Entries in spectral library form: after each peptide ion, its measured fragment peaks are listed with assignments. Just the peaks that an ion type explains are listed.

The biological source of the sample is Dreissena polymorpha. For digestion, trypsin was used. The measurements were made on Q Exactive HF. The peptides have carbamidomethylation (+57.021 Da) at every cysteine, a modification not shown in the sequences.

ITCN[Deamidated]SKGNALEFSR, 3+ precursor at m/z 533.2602
120.081	35	immonium F
133.043	21	immonium C(cam)
158.092	17	y(1)-NH3+
175.119	53	y(1)+
187.144	42	a(2)+
215.139	22	b(2)+
216.135	12	SK internal
245.124	21	y(2)-NH3+
262.085	12	TC internal
262.151	10	y(2)+
299.170	5	NAL internal
409.220	37	y(3)+
511.275	17	y(9)++
520.253	5	y(4)-H2O+
538.262	47	y(4)+
554.791	36	y(10)++
612.301	13	y(11)++
651.346	32	y(5)+
683.314	5	y(12)-H2O++
683.803	5	y(12)-NH3++
692.324	19	y(12)++
722.386	28	y(6)+
742.840	4	y(13)++
836.429	17	y(7)+
876.424	8	y(8)-NH3+
893.446	100	y(8)+
1021.533	16	y(9)+
1108.573	18	y(10)+
1223.604	20	y(11)+
Probability: 0.99